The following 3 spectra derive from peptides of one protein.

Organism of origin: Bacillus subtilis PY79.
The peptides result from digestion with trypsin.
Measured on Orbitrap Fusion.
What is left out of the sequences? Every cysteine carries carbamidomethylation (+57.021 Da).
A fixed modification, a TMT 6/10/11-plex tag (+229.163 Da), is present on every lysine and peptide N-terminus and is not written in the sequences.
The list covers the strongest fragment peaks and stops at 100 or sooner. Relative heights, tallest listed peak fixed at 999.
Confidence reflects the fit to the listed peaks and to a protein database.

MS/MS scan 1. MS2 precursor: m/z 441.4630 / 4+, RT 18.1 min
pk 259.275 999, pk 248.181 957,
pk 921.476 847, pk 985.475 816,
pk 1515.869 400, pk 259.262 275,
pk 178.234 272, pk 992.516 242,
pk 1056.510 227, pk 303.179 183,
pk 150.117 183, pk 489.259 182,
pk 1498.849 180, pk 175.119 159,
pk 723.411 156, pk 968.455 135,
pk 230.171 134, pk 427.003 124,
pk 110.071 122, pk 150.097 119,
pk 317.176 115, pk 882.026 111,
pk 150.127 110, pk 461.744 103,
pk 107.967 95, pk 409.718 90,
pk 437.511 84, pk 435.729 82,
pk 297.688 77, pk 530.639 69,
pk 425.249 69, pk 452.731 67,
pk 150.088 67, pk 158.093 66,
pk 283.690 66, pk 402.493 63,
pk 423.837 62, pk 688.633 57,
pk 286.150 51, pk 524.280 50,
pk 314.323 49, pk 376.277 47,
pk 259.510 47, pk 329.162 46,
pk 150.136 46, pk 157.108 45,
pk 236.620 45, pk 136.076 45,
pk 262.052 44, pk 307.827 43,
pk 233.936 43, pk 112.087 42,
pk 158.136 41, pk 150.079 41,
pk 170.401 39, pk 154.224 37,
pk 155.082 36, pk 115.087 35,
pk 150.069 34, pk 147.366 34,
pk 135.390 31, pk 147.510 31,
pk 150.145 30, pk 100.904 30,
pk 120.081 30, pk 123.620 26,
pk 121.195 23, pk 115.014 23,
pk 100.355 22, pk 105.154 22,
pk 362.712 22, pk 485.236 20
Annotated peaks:
mz,ion
110.07,Imm-H
112.09,Imm-R-NH3
157.11,y1-H2O
158.09,y1-NH3
175.12,y1
230.17,cleaved tag
236.62,y4-NH3^2
286.15,y3-NH3
297.69,b3^2
303.18,y3
329.16,b6^3
435.73,b5^2
489.26,y4
723.41,b4
921.48,b6-CH4SO
968.46,b6-NH3
985.48,b6
992.52,b7-CH4SO
1056.51,b7
Candidate sequences: {"RAHEM(ox)DAAM(ox)WGAR": 0.99}

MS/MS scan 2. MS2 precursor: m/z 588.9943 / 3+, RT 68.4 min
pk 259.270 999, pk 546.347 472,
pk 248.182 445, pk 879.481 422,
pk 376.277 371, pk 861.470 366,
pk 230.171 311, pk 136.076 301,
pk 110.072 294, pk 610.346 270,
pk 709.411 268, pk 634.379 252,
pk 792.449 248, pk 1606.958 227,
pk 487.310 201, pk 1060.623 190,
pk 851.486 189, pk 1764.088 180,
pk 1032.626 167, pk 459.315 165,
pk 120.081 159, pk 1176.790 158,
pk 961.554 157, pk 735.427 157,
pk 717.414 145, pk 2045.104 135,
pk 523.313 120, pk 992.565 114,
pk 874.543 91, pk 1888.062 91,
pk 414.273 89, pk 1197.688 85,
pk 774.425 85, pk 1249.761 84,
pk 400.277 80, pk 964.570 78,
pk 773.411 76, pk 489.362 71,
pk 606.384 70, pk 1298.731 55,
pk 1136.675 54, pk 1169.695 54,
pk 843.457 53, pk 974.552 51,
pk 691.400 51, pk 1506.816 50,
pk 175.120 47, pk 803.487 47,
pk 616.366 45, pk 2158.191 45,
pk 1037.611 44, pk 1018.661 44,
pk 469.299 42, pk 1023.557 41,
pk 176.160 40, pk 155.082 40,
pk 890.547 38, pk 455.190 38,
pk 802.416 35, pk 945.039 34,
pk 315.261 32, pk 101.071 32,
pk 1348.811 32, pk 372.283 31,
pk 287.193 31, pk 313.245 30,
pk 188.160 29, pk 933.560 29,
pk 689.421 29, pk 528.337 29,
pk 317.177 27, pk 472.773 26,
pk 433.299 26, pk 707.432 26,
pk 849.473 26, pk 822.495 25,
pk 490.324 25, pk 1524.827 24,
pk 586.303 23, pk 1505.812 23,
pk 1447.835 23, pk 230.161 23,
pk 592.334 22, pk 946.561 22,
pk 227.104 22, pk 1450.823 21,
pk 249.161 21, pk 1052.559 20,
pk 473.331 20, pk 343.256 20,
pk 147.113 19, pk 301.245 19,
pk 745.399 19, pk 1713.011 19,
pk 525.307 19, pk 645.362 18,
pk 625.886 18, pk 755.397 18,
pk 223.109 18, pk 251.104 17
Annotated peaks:
mz,ion
120.08,Imm-F
136.08,Imm-Y
230.17,cleaved tag
287.19,b1
372.28,a2
376.28,y1
400.28,b2
459.32,a3
469.30,b3-H2O
487.31,b3
523.31,y2
546.35,y3-CH4SO
592.33,y3-H2O
606.38,a4
610.35,y3
616.37,b4-H2O
634.38,b4
707.43,a5
709.41,y4-CH4SO
717.41,b5-H2O
735.43,b5
755.40,y4-H2O
773.41,y4
792.45,b6
822.50,y5-CH4SO
851.49,a7
861.47,b7-H2O
879.48,b7
964.57,a8
974.55,b8-H2O
992.57,b8
Candidate sequences: {"GLSFTGSLYSM(ox)K": 0.99}
Apparently also in the isolation window: TKADYVLVAIGR [z=3] - y1 175.12, b4 874.54, y8 890.55, b5 1037.61, b6 1136.68, b7 1249.76

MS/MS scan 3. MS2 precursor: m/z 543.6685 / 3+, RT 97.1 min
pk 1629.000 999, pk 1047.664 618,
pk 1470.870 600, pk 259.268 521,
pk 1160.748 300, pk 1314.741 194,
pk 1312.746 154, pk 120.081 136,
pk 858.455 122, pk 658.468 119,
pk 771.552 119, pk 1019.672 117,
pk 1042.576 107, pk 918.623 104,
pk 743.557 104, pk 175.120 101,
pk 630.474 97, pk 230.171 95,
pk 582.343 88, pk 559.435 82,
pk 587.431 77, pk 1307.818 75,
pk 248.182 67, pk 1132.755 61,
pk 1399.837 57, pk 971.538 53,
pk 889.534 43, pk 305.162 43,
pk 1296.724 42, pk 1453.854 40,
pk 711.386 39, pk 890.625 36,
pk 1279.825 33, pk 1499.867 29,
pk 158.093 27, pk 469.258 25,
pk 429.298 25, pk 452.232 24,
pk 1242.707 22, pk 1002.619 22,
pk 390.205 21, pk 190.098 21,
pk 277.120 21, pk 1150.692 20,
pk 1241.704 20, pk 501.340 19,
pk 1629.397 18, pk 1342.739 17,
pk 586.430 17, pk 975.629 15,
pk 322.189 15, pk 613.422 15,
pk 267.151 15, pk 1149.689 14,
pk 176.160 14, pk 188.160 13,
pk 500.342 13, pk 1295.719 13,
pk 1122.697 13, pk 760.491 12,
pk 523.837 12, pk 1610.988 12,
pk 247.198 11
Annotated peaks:
mz,ion
120.08,Imm-F
158.09,y1-NH3
175.12,y1
230.17,cleaved tag
277.12,int FE
305.16,y2-NH3
322.19,y2
390.21,int IFE
452.23,y3-NH3
469.26,y3
559.44,a1
582.34,y4
587.43,b1
630.47,a2
658.47,b2
711.39,y5
743.56,a3
771.55,b3
858.46,y6
890.63,a4
918.62,b4
971.54,y7
1019.67,a5
1042.58,y8
1047.66,b5
1132.76,a6
1160.75,b6
1279.83,a7
1307.82,b7
1629.00,p
Candidate sequences: {"KAIFELFFR": 0.99}

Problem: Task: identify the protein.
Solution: Nicotinate phosphoribosyltransferase (pncB, O32090).

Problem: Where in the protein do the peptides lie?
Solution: KAIFELFFR (35-43), GLSFTGSLYSMK (93-104), RAHEMDAAMWGAR (165-177).

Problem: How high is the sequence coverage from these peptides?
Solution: The peptides include 34 of the 490 residues of the protein (7%).